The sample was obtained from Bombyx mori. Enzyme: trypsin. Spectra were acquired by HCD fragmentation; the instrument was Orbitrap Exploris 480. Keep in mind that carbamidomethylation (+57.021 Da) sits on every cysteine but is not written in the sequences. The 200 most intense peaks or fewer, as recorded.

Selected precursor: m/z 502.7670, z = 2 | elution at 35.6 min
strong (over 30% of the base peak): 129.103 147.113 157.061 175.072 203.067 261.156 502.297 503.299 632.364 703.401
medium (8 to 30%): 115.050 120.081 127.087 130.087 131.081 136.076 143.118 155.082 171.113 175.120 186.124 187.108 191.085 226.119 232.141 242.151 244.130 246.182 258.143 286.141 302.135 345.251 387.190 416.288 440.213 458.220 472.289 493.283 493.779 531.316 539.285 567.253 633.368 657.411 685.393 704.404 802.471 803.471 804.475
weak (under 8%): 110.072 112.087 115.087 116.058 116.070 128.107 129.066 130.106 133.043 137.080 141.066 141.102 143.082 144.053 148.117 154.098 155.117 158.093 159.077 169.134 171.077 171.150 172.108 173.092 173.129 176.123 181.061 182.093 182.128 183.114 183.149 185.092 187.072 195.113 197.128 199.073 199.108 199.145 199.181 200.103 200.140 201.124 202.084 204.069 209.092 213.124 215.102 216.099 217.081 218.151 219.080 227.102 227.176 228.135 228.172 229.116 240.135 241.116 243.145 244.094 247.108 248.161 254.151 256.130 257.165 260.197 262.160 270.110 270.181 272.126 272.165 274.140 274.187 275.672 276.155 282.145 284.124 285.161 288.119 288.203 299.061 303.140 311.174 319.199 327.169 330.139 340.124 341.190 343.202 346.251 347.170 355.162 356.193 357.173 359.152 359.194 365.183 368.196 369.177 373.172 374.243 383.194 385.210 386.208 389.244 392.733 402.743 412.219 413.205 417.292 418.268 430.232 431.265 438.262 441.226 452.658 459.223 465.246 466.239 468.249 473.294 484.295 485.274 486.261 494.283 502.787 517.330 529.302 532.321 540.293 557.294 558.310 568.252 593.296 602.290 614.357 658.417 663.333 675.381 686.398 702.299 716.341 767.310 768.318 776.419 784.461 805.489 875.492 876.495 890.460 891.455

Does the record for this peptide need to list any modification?
Yes. Mods: deamidation on N6.

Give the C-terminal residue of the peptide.
K, that is, lysine.

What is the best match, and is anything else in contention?
1) SDVATN(+0.98)AVVK, probability 0.99

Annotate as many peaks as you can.
147.113	y_1
246.182	y_2
345.251	y_3
416.288	y_4
531.316	y_5
632.364	y_6
703.401	y_7
802.471	y_8
203.067	b_2
302.135	b_3
373.172	b_4
129.103	y_1-H2O
130.087	y_1-NH3
228.172	y_2-H2O
614.357	y_6-H2O
685.393	y_7-H2O
343.202	y_7-H2O²⁺
784.461	y_8-H2O
392.733	y_8-H2O²⁺
284.124	b_3-H2O
355.162	b_4-H2O
175.072	a_2
274.140	a_3
270.110	int. ATN(+0.98)-H2O
270.181	int. AVV
286.141	int. DVA
288.119	int. ATN(+0.98)
385.210	int. N(+0.98)AVV
387.190	int. DVAT
130.106	y_1-H2O M+1
148.117	y_1 M+1
204.069	b_2 M+1
303.140	b_3 M+1
346.251	y_3 M+1
417.292	y_4 M+1
532.321	y_5 M+1
633.368	y_6 M+1
686.398	y_7-H2O M+1
704.404	y_7 M+1
803.471	y_8 M+1